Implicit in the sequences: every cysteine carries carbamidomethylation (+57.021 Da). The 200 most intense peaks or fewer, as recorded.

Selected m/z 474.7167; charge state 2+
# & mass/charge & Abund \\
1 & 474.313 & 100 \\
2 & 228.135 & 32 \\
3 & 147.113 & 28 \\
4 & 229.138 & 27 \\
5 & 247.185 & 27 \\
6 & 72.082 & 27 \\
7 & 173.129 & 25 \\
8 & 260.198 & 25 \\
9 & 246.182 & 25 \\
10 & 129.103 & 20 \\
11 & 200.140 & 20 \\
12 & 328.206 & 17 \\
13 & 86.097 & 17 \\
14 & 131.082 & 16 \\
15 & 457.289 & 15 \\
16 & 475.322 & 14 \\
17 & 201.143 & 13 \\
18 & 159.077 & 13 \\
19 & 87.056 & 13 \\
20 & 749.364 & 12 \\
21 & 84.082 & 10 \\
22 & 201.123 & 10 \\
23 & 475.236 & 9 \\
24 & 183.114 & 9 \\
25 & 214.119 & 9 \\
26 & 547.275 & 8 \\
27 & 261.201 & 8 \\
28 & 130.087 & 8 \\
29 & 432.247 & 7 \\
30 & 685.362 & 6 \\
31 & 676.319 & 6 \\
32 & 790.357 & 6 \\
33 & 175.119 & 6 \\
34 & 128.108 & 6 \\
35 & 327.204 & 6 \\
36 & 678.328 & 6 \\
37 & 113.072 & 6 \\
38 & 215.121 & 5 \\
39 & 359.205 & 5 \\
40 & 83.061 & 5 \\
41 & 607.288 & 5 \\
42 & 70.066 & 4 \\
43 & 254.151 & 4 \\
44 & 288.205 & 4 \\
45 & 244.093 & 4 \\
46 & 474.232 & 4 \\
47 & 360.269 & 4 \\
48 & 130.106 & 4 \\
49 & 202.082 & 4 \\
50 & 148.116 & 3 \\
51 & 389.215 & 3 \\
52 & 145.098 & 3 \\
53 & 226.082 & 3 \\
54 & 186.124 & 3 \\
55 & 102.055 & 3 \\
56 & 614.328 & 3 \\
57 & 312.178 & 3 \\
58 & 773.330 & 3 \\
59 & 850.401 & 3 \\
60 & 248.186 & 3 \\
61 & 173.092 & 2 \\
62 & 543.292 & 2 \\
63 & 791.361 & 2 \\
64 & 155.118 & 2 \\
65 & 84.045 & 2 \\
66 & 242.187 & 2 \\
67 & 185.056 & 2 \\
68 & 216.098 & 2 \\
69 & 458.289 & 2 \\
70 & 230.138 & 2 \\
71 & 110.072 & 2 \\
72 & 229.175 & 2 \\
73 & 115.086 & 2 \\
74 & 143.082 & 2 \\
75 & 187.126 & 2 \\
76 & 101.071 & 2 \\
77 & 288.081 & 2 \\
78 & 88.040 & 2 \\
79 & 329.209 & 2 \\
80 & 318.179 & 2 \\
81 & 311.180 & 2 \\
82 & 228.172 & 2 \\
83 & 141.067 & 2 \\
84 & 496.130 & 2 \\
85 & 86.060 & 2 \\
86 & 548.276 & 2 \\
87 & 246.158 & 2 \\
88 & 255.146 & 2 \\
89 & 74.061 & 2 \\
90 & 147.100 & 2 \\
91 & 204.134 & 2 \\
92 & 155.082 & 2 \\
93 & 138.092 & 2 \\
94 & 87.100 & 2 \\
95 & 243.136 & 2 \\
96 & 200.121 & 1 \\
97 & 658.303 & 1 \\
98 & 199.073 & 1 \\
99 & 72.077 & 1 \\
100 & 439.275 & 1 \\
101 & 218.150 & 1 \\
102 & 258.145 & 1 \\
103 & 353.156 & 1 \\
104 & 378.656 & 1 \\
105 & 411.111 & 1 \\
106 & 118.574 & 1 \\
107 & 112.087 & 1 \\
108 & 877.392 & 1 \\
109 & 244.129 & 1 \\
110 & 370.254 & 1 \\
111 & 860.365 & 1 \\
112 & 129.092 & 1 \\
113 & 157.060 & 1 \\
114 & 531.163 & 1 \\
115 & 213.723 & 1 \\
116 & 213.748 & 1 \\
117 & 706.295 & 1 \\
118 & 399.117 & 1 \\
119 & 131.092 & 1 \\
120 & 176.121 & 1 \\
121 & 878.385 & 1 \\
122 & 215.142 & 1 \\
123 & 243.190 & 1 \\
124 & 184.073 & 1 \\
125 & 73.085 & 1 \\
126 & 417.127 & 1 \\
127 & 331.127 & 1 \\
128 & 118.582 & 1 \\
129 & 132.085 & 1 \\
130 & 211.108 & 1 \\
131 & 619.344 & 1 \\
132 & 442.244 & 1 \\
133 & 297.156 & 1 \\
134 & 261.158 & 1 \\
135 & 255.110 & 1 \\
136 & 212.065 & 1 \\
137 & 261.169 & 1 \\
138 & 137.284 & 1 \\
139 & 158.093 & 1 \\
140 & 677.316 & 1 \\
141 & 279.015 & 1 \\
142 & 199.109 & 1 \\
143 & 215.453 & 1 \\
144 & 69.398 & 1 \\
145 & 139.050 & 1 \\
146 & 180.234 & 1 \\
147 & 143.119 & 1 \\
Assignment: ASNEDGDIK - firm, 99%
Calculated mass: 947.4196 Da | Explained intensity: 27% | Taxon: Homo sapiens | Precursor neutral mass: 947.419 Da | Residues the ladder does not order: G6-D7
Marked peaks: 147.113 -> y1, 260.198 -> y2, 432.247 -> y4, 547.275 -> y5, 676.319 -> y6, 790.357 -> y7, 877.392 -> y8, 159.077 -> b2, 129.103 -> y1-H2O, 130.087 -> y1-NH3, 242.187 -> y2-H2O, 658.303 -> y6-H2O, 773.330 -> y7-NH3, 860.365 -> y8-NH3, 141.067 -> b2-H2O, 255.110 -> b3-H2O, 131.082 -> a2, 288.081 -> int(DGD), 331.127 -> int(SNE), 417.127 -> int(EDGD), 84.045 -> imm(E-H2O), 84.082 -> imm(K-NH3), 86.097 -> imm(L/I), 87.056 -> imm(N), 88.040 -> imm(D), 102.055 -> imm(E), 87.100 -> imm(L/I) iso1, 130.106 -> y1-H2O iso1, 132.085 -> a2 iso1, 148.116 -> y1 iso1, 261.201 -> y2 iso1, 548.276 -> y5 iso1, 677.316 -> y6 iso1, 791.361 -> y7 iso1
Apparently also in the isolation window: VTAAAM(ox)AGNK, charge 2, m/z 475.24; its peaks: 201.123 -> b2, 261.158 -> y2, 318.179 -> y3, 389.215 -> y4, 607.288 -> y6, 678.328 -> y7, 749.364 -> y8

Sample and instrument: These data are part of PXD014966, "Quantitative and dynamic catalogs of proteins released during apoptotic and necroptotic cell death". Sample origin: Homo sapiens. Sample details: time: 7 h; method: label-free. Proteins were proteolysed with trypsin. Peptides were fragmented with HCD.